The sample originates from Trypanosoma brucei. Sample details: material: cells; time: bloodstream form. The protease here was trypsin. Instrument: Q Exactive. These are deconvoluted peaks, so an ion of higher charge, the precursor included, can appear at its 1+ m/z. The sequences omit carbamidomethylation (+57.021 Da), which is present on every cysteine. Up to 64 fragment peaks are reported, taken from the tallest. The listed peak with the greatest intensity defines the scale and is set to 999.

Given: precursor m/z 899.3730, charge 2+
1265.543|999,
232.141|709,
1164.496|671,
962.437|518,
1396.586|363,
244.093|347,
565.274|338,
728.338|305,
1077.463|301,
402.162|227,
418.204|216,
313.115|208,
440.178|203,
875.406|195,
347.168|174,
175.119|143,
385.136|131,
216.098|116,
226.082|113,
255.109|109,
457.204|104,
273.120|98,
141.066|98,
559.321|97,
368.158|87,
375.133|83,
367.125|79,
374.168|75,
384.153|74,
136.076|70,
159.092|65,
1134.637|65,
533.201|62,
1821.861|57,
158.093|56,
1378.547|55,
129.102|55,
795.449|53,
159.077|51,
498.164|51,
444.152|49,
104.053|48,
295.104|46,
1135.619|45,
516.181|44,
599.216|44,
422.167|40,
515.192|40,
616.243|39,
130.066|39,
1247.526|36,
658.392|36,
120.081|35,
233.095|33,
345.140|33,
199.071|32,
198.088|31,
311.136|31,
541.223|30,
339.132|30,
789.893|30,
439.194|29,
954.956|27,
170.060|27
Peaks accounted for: y1 (175.119), y2 (232.141), y3 (347.168), y4 (418.204), y5 (565.274), y6 (728.338), y7 (875.406), y8 (962.437), y9 (1077.463), y10 (1164.496), y11 (1265.543), y12 (1396.586), b2 (159.077), b3 (273.120), b4 (402.162), b5 (533.201), y1-NH3 (158.093), y11-H2O (1247.526), b2-H2O (141.066), b3-H2O (255.109), b4-H2O (384.153), b4-NH3 (385.136), b5-H2O (515.192), b5-NH3 (516.181), b6-H2O (616.243), a4 (374.168), int TN-H2O (198.088), int TN (216.098), int NE-H2O (226.082), int MT (233.095), int NE (244.093), int TNE (345.140), int NEM (375.133), M immonium (104.053), F immonium (120.081), Y immonium (136.076)
Interpretation: GTNEMTSDSFYFADGR (99%)
Molecular formula: C76H108N20O29S; Calculated mass: 1796.7312 Da; Precursor mass error: +0.1 ppm; Backbone bonds with an ion: 14 of 15; Protein's organism: Trypanosoma brucei; Order not shown by the fragments: G1-T2